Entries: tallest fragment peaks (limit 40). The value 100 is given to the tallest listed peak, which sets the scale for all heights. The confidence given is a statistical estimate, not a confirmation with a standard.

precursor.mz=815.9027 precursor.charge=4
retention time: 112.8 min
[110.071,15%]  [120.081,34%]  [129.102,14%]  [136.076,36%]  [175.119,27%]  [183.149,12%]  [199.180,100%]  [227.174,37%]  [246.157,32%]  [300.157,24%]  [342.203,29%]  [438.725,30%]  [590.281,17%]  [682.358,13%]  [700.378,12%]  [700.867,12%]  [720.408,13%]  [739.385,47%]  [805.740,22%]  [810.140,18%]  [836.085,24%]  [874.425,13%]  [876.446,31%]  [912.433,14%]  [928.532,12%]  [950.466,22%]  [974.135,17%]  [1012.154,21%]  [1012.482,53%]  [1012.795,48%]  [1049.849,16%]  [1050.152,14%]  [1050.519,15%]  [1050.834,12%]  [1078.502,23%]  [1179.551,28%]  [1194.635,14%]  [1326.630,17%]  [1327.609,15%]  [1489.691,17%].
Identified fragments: 175.119 (y1), 246.157 (y2), 682.358 (y6), 739.385 (y7), 876.446 (y8), 438.725 (y8++), 1078.502 (y10), 1179.551 (y11), 590.281 (y11++), 1326.630 (y12), 1489.691 (y13), 912.433 (y24+++), 1012.154 (y27+++), 1049.849 (y28+++), 227.174 (b2), 342.203 (b3), 950.466 (y17-NH3++), 199.180 (a2), 300.157 (int. LDA), 110.071 (H immonium), 120.081 (F immonium), 136.076 (Y immonium), 1012.482 (y27+++ 13C)
Hits:
- ILDAIDDFGLRN[+0.9840]NTLVYFTSDHGGHLEAR | 40%
- ILDAIDDFGLRNN[+0.9840]TLVYFTSDHGGHLEAR | 35%
Measured neutral mass: 3259.582 Da

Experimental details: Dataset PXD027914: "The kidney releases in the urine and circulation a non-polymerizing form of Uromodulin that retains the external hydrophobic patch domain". Taxonomy: Homo sapiens. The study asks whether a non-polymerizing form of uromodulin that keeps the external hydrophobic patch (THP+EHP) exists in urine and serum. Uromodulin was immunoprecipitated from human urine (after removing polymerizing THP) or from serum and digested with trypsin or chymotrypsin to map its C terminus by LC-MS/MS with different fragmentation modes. Recorded for this sample: material: urine; method: Orbitrap Exploris 480, FAIMS 3 compensation voltages, 180 min gradient. Digestion of the proteins employed trypsin. Method used for fragmentation: HCD.